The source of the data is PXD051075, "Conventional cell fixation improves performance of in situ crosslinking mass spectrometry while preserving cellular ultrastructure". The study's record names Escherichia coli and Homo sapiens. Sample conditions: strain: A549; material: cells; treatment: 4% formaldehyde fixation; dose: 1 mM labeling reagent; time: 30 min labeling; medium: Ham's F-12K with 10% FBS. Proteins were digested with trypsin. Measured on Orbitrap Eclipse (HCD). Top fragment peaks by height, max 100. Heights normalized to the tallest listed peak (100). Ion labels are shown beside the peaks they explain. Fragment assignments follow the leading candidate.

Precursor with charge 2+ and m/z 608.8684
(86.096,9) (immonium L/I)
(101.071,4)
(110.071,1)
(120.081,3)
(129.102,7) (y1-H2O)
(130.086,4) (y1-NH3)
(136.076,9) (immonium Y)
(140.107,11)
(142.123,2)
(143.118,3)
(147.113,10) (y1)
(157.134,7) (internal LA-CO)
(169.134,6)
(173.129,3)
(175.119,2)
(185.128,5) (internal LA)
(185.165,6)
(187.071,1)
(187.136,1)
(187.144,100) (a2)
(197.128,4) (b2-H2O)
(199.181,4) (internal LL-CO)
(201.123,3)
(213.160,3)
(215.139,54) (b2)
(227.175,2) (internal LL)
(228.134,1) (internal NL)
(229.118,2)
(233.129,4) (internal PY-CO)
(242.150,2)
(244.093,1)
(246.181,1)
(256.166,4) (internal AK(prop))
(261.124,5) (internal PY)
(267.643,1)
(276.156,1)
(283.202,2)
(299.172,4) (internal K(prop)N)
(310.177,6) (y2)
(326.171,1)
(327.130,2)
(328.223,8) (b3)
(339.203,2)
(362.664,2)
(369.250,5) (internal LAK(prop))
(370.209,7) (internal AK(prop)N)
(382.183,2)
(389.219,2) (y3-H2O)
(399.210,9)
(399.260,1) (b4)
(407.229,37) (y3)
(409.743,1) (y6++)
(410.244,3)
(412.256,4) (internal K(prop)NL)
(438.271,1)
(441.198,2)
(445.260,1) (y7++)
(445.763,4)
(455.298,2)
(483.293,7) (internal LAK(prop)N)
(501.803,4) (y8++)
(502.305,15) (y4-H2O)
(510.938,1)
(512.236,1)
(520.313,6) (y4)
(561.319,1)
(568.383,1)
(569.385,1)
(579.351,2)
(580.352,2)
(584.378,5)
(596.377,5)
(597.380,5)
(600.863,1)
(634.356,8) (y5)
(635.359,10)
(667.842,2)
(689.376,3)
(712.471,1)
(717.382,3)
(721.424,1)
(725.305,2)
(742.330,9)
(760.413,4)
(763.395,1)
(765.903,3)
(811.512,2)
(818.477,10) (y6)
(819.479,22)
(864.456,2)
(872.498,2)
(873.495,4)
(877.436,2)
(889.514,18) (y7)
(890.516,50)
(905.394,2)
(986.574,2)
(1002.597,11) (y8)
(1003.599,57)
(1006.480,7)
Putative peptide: TLLAK(prop)NLPYK
Match confidence: 90%
Not ruled out: none
Modified residues: propionylation on K5; Elemental formula: C58H97N13O15; Monoisotopic mass: 1215.7227 Da; Precursor error: -0.4 ppm; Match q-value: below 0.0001; Protein match: Nucleolin (NCL, P19338); Species: Homo sapiens; Observed mass: 1215.722 Da